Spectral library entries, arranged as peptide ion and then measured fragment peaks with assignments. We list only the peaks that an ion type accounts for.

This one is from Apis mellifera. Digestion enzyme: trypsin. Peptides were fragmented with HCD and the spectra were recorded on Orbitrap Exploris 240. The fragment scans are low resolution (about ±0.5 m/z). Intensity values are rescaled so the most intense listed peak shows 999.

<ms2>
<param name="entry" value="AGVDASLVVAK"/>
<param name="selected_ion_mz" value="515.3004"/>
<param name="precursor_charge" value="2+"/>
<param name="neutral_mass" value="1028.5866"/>
<mz>101.1 129.2 147.2 317.3 416.3</mz>
<intensity>236 999 416 335 233</intensity>
<ann>"a2" "b2" "y1" "y3" "y4"</ann>
</ms2>
How sure: 99%